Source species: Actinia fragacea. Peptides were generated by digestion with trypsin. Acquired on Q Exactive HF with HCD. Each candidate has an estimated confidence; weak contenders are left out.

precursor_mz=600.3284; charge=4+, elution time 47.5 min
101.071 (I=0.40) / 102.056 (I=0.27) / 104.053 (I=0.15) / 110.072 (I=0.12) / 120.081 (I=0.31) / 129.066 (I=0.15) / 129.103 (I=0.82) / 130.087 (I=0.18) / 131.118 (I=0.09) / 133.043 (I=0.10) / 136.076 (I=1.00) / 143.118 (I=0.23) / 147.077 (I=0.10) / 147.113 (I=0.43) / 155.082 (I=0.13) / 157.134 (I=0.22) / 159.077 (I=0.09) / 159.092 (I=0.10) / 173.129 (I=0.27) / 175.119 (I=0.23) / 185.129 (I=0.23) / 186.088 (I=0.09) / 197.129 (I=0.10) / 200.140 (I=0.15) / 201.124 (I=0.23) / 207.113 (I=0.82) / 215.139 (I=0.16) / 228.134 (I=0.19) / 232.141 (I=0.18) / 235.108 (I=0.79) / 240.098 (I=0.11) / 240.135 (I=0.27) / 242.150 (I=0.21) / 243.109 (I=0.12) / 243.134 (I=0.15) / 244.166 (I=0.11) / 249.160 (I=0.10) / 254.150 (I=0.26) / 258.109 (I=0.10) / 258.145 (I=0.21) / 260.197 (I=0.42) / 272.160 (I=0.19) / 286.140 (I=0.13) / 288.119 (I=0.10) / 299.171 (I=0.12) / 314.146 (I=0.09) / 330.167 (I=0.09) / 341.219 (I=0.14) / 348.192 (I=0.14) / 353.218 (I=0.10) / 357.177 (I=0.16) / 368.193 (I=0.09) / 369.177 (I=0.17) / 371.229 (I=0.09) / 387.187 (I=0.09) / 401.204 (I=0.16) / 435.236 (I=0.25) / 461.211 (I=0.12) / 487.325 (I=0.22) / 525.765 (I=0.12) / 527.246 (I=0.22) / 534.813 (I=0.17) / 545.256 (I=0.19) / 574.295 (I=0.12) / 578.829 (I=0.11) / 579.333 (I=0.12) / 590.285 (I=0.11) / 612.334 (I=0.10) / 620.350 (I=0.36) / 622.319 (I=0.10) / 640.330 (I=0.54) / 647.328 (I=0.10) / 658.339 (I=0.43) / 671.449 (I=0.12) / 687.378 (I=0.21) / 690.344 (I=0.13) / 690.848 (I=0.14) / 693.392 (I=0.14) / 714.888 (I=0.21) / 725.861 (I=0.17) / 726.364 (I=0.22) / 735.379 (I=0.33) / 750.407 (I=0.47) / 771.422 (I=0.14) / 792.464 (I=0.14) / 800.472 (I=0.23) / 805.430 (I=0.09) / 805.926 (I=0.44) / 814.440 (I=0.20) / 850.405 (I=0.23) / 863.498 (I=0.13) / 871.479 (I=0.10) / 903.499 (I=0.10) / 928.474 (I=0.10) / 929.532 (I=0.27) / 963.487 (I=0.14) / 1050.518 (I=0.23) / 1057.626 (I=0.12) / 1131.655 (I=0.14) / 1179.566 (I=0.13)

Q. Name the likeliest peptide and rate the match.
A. EKESALLQANQEKEEAINILK, probability 99%

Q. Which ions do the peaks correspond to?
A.
101.071: imm(Q)
102.056: a1
129.103: y1-H2O
130.087: y1-NH3
147.113: y1
240.135: b2-H2O
244.166: y4^2
254.150: internal-SAL-H2O
258.145: b2
260.197: y2
272.160: internal-SAL
288.119: internal-ESA
299.171: internal-AIN
314.146: internal-QAN
341.219: internal-INI
353.218: y9^3
369.177: b3-H2O
387.187: b3
401.204: internal-ESAL
487.325: y4
527.246: b5-H2O
545.256: b5
640.330: b6-H2O
658.339: b6
671.449: y6
714.888: y12^2
735.379: b13^2
750.407: y13^2
771.422: b7
805.430: y14-H2O^2
805.926: y14-NH3^2
814.440: y14^2
929.532: y8
1057.626: y9

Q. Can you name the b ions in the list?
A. b2, b3, b5, b6, b7 and b13.